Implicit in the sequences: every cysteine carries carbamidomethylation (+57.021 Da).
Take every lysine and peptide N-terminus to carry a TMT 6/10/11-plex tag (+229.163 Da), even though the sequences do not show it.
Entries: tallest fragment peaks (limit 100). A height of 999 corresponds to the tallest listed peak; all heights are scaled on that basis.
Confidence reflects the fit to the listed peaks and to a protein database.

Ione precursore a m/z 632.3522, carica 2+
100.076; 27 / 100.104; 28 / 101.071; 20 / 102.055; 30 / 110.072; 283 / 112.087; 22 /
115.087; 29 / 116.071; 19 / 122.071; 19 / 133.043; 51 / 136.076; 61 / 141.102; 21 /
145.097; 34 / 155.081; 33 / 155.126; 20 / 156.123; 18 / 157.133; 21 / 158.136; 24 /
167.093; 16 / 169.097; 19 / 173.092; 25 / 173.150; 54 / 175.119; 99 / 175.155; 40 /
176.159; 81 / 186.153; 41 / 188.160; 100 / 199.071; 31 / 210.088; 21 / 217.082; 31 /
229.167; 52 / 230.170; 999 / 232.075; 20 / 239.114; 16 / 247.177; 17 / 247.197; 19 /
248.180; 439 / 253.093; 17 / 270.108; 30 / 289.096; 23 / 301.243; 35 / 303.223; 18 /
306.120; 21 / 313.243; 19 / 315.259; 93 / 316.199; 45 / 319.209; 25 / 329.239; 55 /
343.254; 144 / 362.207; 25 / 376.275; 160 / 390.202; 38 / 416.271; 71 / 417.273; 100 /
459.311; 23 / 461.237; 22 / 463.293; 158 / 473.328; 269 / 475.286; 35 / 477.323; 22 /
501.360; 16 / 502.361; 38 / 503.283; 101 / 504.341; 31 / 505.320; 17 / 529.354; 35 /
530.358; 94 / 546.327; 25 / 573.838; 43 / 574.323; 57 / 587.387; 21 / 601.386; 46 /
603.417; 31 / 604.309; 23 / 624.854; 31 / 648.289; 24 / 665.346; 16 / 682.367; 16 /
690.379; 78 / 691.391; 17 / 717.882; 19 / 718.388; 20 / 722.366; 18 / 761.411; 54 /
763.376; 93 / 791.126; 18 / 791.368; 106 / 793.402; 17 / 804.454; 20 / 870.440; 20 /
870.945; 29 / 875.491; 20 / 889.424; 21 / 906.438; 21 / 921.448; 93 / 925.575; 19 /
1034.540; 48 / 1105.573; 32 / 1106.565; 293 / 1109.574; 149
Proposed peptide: LCAGCPK
Probability: 95%
Next best: n/a
Modifications: only the fixed ones | Theoretical neutral mass: 1262.6881 Da | Error: +1.4 ppm | Explained intensity: 38% | From protein: Kininogen-1 (KNG1, P01044) | Location: 262-268 | Organism: Bos taurus | Precursor neutral mass: 1262.690 Da
Fragment matches: intact tag = 230.170, y2 = 473.328, y1 = 376.275, b1 = 343.254, b5 = 791.368, b2 = 503.283, a5 = 763.376, a1 = 315.259, y6 = 921.448, y4 = 690.379, b3 = 574.323, y5 = 761.411, imm(C(cam)) = 133.043, a2 = 475.286, a3 = 546.327

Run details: The origin of the sample is Bos taurus. Conditions of this sample: material: serum. The protease here was trypsin. MS/MS acquired on Q Exactive.